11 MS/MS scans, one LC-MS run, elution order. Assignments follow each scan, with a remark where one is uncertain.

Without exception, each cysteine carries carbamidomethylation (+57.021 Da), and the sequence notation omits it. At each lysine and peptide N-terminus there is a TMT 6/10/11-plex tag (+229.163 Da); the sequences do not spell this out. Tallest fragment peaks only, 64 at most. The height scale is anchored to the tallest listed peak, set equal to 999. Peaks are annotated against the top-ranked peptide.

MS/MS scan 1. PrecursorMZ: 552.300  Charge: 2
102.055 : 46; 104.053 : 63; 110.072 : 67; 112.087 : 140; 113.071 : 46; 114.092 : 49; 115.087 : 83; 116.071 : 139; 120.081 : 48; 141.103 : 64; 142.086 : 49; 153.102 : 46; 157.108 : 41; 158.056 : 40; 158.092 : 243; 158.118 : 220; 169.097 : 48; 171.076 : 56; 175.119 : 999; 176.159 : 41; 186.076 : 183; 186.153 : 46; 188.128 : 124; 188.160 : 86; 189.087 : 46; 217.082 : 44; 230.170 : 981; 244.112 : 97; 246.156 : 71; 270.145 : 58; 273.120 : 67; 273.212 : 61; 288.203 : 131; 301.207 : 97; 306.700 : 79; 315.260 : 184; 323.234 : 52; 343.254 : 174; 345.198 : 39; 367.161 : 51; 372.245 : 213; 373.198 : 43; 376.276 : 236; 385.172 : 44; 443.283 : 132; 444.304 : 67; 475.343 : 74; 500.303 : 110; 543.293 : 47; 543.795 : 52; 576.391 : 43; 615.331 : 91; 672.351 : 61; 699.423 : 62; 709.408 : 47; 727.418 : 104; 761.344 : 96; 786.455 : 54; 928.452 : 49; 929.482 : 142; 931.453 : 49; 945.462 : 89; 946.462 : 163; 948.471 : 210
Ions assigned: {"y(1) +R": 175.119, "y(7)": 761.344, "b(1) +I": 343.254, "b(2) +T": 444.304, "b(5) +D(-h2o)VS": 727.418, "b(7) +SD": 929.482, "y(1)-18": 157.108, "y(1)-17": 158.092, "y(2)-17": 273.120, "b(5)-18": 709.408, "a(1)": 315.260, "a(5)": 699.423, "prec-18^2": 543.293, "internal-TD(-h2o)VS": 385.172, "Imm-R-17": 112.087, "whole tag": 230.170, "prec-18^2+i": 543.795}
Matches: {"ITD(-h2o)VSSDR": "leaning, 65%", "ITDVS(-h2o)SDR": "doubtful, 15%"}
These differ only in where the modification sits.

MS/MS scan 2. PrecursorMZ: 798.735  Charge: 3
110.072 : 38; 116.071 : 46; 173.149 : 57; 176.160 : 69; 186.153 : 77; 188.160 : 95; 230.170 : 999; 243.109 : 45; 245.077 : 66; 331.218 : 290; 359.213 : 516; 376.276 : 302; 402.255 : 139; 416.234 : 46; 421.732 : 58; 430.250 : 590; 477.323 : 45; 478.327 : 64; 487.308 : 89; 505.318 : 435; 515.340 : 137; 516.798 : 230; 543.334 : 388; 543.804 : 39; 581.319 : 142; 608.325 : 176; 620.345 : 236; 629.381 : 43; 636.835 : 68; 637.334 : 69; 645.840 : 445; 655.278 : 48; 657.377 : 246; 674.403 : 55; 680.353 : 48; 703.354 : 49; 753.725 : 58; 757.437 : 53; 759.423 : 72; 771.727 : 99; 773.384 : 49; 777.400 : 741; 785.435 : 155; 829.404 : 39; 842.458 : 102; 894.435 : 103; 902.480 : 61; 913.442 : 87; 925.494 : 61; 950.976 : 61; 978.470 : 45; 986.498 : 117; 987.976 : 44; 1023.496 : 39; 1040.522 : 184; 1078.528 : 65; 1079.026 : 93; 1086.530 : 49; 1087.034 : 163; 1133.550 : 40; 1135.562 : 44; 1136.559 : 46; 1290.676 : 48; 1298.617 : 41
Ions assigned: {"y(1) +K": 376.276, "y(2) +E": 505.318, "y(3) +D": 620.345, "y(6)^2 +LE(me)R": 516.798, "y(7)^2 +E": 581.319, "y(8) +E": 1290.676, "y(8)^2": 645.840, "y(9)^2 +D": 703.354, "b(1) +E": 359.213, "b(2) +A": 430.250, "b(3) +I": 543.334, "b(4) +N": 657.377, "b(5) +Q": 785.435, "b(6) +G": 842.458, "y(2)-18": 487.308, "y(4)-17": 759.423, "y(5)-17": 902.480, "y(8)-18^2": 636.835, "y(8)-17^2": 637.334, "b(7)-64": 925.494, "b(8)-64": 1040.522, "a(1)": 331.218, "a(2)": 402.255, "a(3)": 515.340, "a(4)": 629.381, "a(5)": 757.437, "prec-64^3": 777.400, "internal-NQ": 243.109, "internal-DE": 245.077, "whole tag": 230.170}
Matches: {"EAINQGM(ox)DEELE(me)RDEK": "fairly confident, 85%"}
Modifications: oxidation on M7 and methylation on E12 | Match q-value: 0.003 | Source protein: Pyruvate dehydrogenase E1 component subunit beta, mitochondrial (Pdhb, Q9D051)

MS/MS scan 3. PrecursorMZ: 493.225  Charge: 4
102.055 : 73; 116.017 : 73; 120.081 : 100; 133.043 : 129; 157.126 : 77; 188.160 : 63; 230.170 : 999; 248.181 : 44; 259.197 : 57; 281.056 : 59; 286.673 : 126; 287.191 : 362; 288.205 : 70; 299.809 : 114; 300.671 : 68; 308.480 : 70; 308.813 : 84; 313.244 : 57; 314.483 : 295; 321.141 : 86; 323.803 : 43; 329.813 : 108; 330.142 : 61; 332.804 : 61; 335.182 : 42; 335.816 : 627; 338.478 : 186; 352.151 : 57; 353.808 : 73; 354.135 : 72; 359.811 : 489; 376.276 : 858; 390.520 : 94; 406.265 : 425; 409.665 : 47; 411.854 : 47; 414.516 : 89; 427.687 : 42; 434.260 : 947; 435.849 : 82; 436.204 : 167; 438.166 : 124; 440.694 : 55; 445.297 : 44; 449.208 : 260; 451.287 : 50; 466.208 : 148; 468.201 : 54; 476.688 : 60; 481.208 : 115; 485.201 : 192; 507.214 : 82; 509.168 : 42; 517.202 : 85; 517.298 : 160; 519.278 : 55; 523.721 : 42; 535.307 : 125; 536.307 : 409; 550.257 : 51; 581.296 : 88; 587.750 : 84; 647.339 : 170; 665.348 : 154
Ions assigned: {"y(1) +K": 376.276, "y(2) +C": 536.307, "y(3) +E": 665.348, "y(4)^2 +D(ca)": 409.665, "y(5)^2 +I": 466.208, "y(6)^2 +D": 523.721, "y(8)^2 +GA": 587.750, "b(1) +G": 287.191, "b(2) +F": 434.260, "b(3) +M(ox)": 581.296, "y(2)-17": 519.278, "y(3)-18": 647.339, "b(3)-64": 517.298, "a(1)": 259.197, "a(2)": 406.265, "Imm-E": 102.055, "Imm-F": 120.081, "Imm-C(cam)": 133.043, "whole tag": 230.170}
Matches: {"GFM(ox)TNGADIDECK + a calcium ion in place of two protons (+37.947 Da) (site open)": "fairly confident, 90%"}
Source protein: Fibrillin-1 (Fbn1, Q61554)

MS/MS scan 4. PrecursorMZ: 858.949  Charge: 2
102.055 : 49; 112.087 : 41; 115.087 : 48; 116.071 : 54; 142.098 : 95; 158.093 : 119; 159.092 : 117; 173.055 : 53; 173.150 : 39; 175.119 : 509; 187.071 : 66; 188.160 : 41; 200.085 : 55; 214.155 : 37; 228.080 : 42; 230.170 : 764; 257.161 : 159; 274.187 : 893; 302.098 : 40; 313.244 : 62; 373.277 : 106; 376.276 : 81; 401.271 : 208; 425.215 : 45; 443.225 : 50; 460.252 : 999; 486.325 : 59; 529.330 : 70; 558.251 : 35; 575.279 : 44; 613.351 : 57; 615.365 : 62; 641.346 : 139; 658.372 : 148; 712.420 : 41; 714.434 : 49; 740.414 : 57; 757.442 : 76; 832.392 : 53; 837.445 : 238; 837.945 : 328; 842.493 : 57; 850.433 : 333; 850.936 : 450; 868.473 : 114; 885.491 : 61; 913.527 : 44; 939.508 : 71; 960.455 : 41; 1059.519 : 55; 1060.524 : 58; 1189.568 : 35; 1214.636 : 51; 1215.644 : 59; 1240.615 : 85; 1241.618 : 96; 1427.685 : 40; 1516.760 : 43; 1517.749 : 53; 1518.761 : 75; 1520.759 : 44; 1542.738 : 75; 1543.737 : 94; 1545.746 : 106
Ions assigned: -
Matches: no reliable match

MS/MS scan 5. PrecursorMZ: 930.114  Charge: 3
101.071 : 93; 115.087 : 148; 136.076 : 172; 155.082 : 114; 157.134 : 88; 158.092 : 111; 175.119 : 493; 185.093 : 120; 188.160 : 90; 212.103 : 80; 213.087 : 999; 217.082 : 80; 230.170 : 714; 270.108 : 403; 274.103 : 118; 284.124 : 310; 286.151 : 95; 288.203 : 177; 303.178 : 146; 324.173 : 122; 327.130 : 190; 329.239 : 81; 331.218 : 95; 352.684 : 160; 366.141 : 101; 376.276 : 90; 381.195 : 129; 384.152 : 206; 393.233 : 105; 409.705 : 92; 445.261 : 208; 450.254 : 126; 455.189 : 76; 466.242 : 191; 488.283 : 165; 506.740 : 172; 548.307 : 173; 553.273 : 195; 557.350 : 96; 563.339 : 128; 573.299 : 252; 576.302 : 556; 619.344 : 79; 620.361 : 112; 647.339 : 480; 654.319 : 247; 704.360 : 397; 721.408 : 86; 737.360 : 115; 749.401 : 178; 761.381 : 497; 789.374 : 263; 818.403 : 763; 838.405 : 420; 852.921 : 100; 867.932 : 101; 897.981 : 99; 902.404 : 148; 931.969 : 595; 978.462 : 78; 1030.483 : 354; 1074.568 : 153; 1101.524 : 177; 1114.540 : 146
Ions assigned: {"y(1) +R": 175.119, "y(2) +Q": 303.178, "y(3) +Y": 466.242, "y(4) +S": 553.273, "y(5) +T": 654.319, "y(7) +TM(ox)": 902.404, "b(1) +T": 331.218, "b(3) +GG": 445.261, "b(4) +M": 576.302, "b(5) +A": 647.339, "b(6) +G": 704.360, "b(7) +G": 761.381, "b(8) +G": 818.403, "b(10) +PD": 1030.483, "b(11) +A": 1101.524, "y(1)-17": 158.092, "y(2)-17": 286.151, "y(6)-64": 737.360, "y(7)-64": 838.405, "a(4)": 548.307, "a(5)": 619.344, "internal-GGP": 212.103, "internal-GPD": 270.108, "internal-TDG": 274.103, "internal-PDA": 284.124, "internal-GGPD": 327.130, "Imm-Q": 101.071, "Imm-Y": 136.076, "whole tag": 230.170}
Matches: {"TGGMAGGGPDALQ(deam)TDGLRTM(ox)TSYQR isolated at M+1": "leaning, 75%", "TGGMAGGGPDALQTDGLRTM(ox)TSYQR isolated at M+2": "doubtful, 10%"}
The 1 Da shift has two readings: isotope or deamidation.
Source protein: Synaptopodin-2 (Synpo2, Q91YE8)

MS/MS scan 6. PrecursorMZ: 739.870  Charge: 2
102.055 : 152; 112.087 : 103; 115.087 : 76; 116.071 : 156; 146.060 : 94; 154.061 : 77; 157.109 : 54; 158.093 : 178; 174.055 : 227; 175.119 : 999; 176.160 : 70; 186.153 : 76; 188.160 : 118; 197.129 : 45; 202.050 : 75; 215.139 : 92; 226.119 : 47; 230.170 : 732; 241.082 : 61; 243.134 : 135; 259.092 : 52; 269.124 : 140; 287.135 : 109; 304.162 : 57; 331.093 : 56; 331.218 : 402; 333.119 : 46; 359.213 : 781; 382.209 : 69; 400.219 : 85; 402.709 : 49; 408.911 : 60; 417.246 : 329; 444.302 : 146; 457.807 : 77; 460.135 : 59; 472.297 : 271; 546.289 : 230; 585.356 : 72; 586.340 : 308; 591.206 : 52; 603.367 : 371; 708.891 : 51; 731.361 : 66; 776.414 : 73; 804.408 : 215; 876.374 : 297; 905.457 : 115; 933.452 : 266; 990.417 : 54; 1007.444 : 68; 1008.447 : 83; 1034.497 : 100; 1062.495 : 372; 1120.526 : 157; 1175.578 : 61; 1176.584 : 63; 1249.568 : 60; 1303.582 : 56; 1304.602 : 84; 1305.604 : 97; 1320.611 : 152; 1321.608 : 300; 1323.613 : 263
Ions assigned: {"y(1) +R": 175.119, "y(2) +E": 304.162, "y(3) +L": 417.246, "y(4) +E": 546.289, "y(7) +NW(diox)E": 1007.444, "y(8) +I": 1120.526, "b(1) +E": 359.213, "b(2) +I": 472.297, "b(3) +N": 586.340, "b(4) +W(diox)": 804.408, "b(5) +E": 933.452, "b(6) +E": 1062.495, "b(7) +L": 1175.578, "y(1)-18": 157.109, "y(1)-17": 158.093, "y(2)-17": 287.135, "y(3)-17": 400.219, "y(6)-17": 876.374, "y(7)-17": 990.417, "a(1)": 331.218, "a(2)": 444.302, "a(4)": 776.414, "a(5)": 905.457, "a(6)": 1034.497, "prec-17^2": 731.361, "internal-EL-28": 215.139, "internal-EE-18": 241.082, "internal-EL": 243.134, "internal-EE": 259.092, "internal-NW(diox)": 333.119, "internal-NW(diox)EE": 591.206, "Imm-E": 102.055, "Imm-R-17": 112.087, "whole tag": 230.170, "y(7)+i": 1008.447, "b(7)+i": 1176.584}
Matches: {"EINW(diox)EELER": "fairly confident, 90%"}
Modifications: dioxidation on W4 | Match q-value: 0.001 | Source protein: Protein kinase C theta type (Prkcq, Q02111)

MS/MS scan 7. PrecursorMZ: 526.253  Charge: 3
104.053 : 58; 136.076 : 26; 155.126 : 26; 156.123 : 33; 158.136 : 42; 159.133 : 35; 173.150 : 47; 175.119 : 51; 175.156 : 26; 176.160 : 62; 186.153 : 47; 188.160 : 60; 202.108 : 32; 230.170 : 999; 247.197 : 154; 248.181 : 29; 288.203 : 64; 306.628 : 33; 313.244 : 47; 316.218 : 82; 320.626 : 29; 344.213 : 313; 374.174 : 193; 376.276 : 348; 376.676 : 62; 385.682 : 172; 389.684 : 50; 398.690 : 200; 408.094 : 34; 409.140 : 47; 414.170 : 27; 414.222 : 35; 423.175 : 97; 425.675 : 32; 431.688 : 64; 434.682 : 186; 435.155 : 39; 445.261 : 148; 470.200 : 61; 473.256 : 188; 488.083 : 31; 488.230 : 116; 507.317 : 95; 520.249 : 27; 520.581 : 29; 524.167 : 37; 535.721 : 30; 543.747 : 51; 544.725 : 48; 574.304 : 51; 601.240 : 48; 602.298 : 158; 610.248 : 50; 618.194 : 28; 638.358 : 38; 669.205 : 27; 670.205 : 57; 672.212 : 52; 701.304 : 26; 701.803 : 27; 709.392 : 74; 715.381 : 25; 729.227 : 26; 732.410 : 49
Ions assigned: {"y(1) +K": 376.276, "y(2) +M": 507.317, "y(3) +M": 638.358, "y(4) +A": 709.392, "y(5)^2 +D(ca)": 431.688, "y(6)^2 +L": 488.230, "b(1) +N": 344.213, "b(2) +E": 473.256, "b(3) +E": 602.298, "b(4) +L": 715.381, "y(5)-17^2": 423.175, "y(7)-18^2": 543.747, "a(1)": 316.218, "a(2)": 445.261, "a(3)": 574.304, "prec-18^3": 520.249, "prec-17^3": 520.581, "Imm-M": 104.053, "whole tag": 230.170}
Matches: {"NEELDAMMK with a calcium ion in place of two protons (+37.947 Da) (unlocalised)": "fairly confident, 90%"}

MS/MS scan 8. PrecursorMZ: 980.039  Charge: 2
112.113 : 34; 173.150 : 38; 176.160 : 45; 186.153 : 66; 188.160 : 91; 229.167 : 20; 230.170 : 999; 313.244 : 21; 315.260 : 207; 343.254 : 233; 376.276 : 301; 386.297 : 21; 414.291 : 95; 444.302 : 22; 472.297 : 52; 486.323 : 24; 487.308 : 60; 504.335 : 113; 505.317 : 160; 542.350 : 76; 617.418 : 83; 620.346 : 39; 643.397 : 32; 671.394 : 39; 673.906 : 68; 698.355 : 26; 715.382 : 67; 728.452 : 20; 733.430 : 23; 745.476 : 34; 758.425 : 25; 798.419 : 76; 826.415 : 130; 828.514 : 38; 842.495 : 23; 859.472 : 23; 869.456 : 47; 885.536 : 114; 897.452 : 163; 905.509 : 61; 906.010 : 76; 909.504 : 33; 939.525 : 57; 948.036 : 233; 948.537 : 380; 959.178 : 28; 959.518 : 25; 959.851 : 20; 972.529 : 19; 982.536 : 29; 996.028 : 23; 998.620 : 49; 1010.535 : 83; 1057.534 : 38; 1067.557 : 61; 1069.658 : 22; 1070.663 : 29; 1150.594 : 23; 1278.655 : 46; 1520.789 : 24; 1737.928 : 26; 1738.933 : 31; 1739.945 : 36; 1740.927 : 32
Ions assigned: {"y(1) +K": 376.276, "y(2) +Q": 504.335, "y(3) +L": 617.418, "y(4) +Q": 745.476, "b(1) +I": 343.254, "b(2) +E": 472.297, "b(4) +D(-h2o)E": 698.355, "b(5) +Q": 826.415, "b(6) +A": 897.452, "b(7) +L": 1010.535, "b(8) +G": 1067.557, "y(2)-18": 486.323, "y(2)-17": 487.308, "y(4)-17": 728.452, "y(5)-64": 828.514, "y(6)-64": 885.536, "y(7)-64": 998.620, "y(8)-64": 1069.658, "b(9)-64": 1150.594, "b(10)-64": 1278.655, "a(1)": 315.260, "a(2)": 444.302, "a(5)": 798.419, "a(6)": 869.456, "a(7)": 982.536, "prec-64^2": 948.036, "whole tag": 230.170, "prec-64^2+i": 948.537, "y(8)-64+i": 1070.663}
Matches: {"IED(-h2o)EQALGM(ox)QLQK": "leaning, 75%", "IEDE(-h2o)QALGM(ox)QLQK": "doubtful, 15%"}
These differ only in where the modification sits.

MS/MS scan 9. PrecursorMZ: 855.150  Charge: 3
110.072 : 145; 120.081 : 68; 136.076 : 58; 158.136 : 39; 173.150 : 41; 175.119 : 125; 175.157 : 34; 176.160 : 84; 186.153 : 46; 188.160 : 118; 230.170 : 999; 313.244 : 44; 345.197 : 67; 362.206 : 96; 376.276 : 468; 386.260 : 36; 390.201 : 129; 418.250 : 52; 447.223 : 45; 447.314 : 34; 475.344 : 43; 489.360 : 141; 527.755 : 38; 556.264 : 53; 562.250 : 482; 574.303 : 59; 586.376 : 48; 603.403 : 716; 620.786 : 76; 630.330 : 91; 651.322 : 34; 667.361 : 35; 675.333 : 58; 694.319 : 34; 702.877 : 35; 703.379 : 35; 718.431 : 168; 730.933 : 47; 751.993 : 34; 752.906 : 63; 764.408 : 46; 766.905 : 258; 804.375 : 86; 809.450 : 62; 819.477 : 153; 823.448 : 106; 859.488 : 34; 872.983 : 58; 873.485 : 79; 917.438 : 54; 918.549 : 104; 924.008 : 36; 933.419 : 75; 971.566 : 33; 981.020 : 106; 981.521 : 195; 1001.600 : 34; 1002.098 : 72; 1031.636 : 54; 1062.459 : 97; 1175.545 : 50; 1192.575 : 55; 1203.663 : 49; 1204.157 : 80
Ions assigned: {"y(1) +K": 376.276, "y(2) +L": 489.360, "y(3) +N": 603.403, "y(4) +N(deam)": 718.431, "y(5) +T": 819.477, "y(6) +V": 918.549, "y(7) +I": 1031.636, "y(13)^2": 1001.600, "b(1) +C": 390.201, "b(2) +G": 447.223, "b(3) +D": 562.250, "b(4) +L": 675.333, "b(5) +E": 804.375, "b(6) +E": 933.419, "b(7) +E": 1062.459, "b(8) +L": 1175.545, "b(9)^2 +K": 766.905, "b(10)^2 +I": 823.448, "b(11)^2 +V": 872.983, "b(13)^2 +TN(deam)": 981.020, "y(3)-17": 586.376, "a(1)": 362.206, "whole tag": 230.170, "b(11)^2+i": 873.485, "b(13)^2+i": 981.521, "y(13)^2+i": 1002.098}
Matches: {"CGDLEEELKIVTN(deam)NLK": "confident, 99%"}
Modifications: deamidation on N13 | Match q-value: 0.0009 | Source protein: Tropomyosin beta chain (Tpm2, P58774)

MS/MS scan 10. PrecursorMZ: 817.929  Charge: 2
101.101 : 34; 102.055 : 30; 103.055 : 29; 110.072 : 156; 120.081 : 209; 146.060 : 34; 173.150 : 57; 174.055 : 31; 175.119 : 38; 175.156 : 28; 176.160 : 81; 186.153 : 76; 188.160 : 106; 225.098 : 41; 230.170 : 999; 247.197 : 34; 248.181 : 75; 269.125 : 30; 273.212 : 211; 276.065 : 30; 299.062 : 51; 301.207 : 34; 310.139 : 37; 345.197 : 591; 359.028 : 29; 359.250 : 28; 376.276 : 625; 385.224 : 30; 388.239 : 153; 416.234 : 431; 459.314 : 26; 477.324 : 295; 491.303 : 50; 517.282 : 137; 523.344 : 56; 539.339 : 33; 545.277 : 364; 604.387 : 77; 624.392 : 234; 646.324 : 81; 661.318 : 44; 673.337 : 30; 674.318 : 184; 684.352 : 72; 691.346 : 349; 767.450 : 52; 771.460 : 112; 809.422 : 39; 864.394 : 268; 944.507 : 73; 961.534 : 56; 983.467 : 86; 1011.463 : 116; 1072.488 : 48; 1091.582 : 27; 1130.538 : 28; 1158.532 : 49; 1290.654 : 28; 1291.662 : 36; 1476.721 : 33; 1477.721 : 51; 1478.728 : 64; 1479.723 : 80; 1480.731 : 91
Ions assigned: {"y(1) +K": 376.276, "y(2) +T": 477.324, "y(3) +F": 624.392, "y(4) +F": 771.460, "y(5) +W(kyn)": 961.534, "y(8) +AEE": 1290.654, "b(1) +D": 345.197, "b(2) +A": 416.234, "b(3) +E": 545.277, "b(4) +E": 674.318, "b(5) +W(kyn)": 864.394, "b(6) +F": 1011.463, "b(7) +F": 1158.532, "y(1)-17": 359.250, "y(2)-18": 459.314, "y(5)-17": 944.507, "a(2)": 388.239, "a(3)": 517.282, "a(4)": 646.324, "a(6)": 983.467, "a(7)": 1130.538, "prec-17^2": 809.422, "Imm-E": 102.055, "Imm-F": 120.081, "whole tag": 230.170, "y(8)+i": 1291.662}
Matches: {"DAEEW(kyn)FFTK": "fairly confident, 90%"}
Modifications: oxidation to kynurenine on W5 | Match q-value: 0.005

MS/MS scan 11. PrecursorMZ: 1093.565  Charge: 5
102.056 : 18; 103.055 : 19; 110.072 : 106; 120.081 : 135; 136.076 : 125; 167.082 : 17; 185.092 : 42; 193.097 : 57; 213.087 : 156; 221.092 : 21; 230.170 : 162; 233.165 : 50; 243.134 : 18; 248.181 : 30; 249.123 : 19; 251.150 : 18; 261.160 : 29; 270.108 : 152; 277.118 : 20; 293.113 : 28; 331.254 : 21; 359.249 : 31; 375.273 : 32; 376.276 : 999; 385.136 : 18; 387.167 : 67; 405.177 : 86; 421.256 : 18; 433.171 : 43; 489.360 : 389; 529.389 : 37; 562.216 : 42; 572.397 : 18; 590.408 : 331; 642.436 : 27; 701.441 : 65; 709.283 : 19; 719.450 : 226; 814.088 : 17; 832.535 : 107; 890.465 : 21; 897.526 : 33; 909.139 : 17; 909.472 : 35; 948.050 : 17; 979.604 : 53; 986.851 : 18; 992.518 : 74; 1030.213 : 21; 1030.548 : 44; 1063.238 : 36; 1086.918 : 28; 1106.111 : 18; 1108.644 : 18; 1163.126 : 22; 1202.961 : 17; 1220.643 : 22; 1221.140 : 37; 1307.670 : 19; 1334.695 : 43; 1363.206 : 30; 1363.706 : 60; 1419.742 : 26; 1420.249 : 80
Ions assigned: {"y(1) +K": 376.276, "y(2) +L": 489.360, "y(3) +T": 590.408, "y(4) +E": 719.450, "y(5) +L": 832.535, "y(6) +F": 979.604, "y(7) +E": 1108.644, "b(3)^2 +KLK": 529.389, "b(5)^2 +PE": 642.436, "b(9)^2": 897.526, "b(10)^2 +T": 948.050, "b(13)^2 +WED": 1163.126, "b(14)^2 +D": 1220.643, "b(14)^3": 814.088, "b(16)^2 +LD": 1334.695, "b(17)^2 +G": 1363.206, "b(17)^3": 909.139, "b(18)^2 +I": 1419.742, "b(19)^3 +H": 992.518, "b(20)^3 +I": 1030.213, "b(21)^3 +V": 1063.238, "b(22)^3 +A": 1086.918, "b(28)^3": 1307.670, "y(1)-17": 359.249, "y(3)-18": 572.397, "y(4)-18": 701.441, "internal-DP-28": 185.092, "internal-GY-28": 193.097, "internal-DP": 213.087, "internal-GY": 221.092, "internal-FL-28": 233.165, "internal-LE": 243.134, "internal-EF-28": 249.123, "internal-IH": 251.150, "internal-FL": 261.160, "internal-PDG": 270.108, "internal-EF": 277.118, "internal-YE": 293.113, "internal-DPDG": 385.136, "internal-GIHI": 421.256, "internal-PDGY": 433.171, "internal-PDGYE": 562.216, "internal-PDGYEF": 709.283, "Imm-E": 102.056, "Imm-H": 110.072, "Imm-F": 120.081, "Imm-Y": 136.076, "whole tag": 230.170, "b(17)^3+i": 909.472, "b(20)^3+i": 1030.548, "b(14)^2+i": 1221.140, "b(17)^2+i": 1363.706, "b(18)^2+i": 1420.249}
Matches: {"KLKPESMYETWEDDLDGIHIVAFAEEADPDGYEFLETLK isolated at M+3": "confident, 99%"}
Modifications: only the fixed ones | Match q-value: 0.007 | Source protein: Calsequestrin-1 (Casq1, O09165)

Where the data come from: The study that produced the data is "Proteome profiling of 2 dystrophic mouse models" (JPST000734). Sample source (organism): Mus musculus. Conditions of this sample: strain: C57BL/6 background; material: tibialis anterior muscle; health: mixed: healthy and Duchenne muscular dystrophy models; time: 80 weeks of age; multiplexed genotypes: wild type, mdx, mdx52 (3 mice each); fraction: IEF fraction 24. Proteins were digested with trypsin. Fragmentation was carried out by HCD, with Q Exactive as the instrument.